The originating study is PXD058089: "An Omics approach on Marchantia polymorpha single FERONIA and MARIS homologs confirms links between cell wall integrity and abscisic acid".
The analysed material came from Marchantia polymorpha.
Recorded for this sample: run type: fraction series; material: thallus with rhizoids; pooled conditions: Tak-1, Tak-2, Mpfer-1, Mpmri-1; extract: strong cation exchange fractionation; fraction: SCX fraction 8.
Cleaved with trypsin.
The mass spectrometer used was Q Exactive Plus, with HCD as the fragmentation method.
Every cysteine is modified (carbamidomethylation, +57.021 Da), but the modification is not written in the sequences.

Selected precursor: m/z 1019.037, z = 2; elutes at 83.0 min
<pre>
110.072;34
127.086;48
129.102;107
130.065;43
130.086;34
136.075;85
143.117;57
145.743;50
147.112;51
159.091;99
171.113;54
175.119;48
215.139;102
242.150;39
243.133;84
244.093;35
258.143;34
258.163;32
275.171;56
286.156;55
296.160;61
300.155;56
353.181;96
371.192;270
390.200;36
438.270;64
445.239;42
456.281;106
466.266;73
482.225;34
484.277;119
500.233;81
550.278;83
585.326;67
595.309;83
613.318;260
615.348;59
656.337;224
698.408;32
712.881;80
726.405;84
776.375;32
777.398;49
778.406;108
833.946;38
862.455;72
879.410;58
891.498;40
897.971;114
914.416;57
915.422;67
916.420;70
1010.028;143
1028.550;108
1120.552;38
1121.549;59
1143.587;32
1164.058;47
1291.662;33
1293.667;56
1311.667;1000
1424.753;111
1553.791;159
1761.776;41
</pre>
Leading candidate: EIAGIEIPADHIYGLGSGPK (confident)
Mods: none
Share of listed intensity explained: 78%
Backbone bonds with an ion: 13 of 19
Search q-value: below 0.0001
Protein: Uncharacterized protein (AXG93_1712s1610, A0A176W0F3)
Taxon: Marchantia polymorpha
Precursor neutral mass: 2036.059 Da
Peak labels: 110.072 H immonium; 129.102 y1-H2O; 130.086 y1-NH3; 136.075 Y immonium; 143.117 int. GI-CO; 147.112 y1; 171.113 int. GI; 215.139 a2; 242.150 int. IAG; 243.133 b2; 258.143 int. LGS; 296.160 b3-H2O; 300.155 int. GIE; 353.181 b4-H2O; 371.192 b4; 445.239 y5; 456.281 a5; 466.266 b5-H2O; 484.277 b5; 585.326 a6; 595.309 b6-H2O; 613.318 b6; 615.348 y7; 656.337 y13^2; 698.408 a7; 712.881 y14^2; 726.405 b7; 777.398 y15^2; 778.406 y8; 833.946 y16^2; 862.455 y17^2; 891.498 y9; 897.971 y18^2; 1010.028 prec-H2O^2; 1028.550 y10; 1143.587 y11; 1293.667 y13-H2O; 1311.667 y13; 1424.753 y14; 1553.791 y15